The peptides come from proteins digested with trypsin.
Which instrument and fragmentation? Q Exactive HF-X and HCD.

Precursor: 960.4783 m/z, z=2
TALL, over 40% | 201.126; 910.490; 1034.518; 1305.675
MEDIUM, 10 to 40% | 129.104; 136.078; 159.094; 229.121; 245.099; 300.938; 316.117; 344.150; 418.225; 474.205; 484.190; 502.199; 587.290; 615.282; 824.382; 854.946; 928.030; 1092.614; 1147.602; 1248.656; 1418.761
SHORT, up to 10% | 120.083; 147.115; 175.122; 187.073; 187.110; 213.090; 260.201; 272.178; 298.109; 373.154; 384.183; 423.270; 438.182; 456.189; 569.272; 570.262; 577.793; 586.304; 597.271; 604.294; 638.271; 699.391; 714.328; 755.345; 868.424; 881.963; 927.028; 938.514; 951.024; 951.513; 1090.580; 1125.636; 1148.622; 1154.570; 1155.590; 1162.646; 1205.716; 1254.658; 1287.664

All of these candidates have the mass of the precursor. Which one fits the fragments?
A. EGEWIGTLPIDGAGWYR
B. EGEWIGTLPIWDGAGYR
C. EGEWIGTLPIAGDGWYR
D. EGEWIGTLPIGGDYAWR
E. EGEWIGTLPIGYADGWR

E, sequence EGEWIGTLPIGYADGWR.

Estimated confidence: secure
Interpreted peaks:
- 136.078: Y immonium
- 159.094: W immonium
- 175.122: y1
- 187.073: b2
- 298.109: b3-H2O
- 316.117: b3
- 373.154: GEW internal
- 418.225: y3
- 474.205: a4
- 484.190: b4-H2O
- 502.199: b4
- 587.290: a5
- 597.271: b5-H2O
- 604.294: y5
- 615.282: b5
- 755.345: b7-H2O
- 824.382: y7
- 868.424: b8-H2O
- 1034.518: y9
- 1147.602: y10
- 1248.656: y11
- 1287.664: y12-H2O
- 1305.675: y12
- 1418.761: y13
Probable second peptide in the scan: DIDVTTSNLVDISNKEHYPFFMDPM(ox)PNLYFTR, charge 4, m/z 959.72; its peaks: b2 229.121, b3 344.150, y4 586.304, y5 699.391, y7 910.490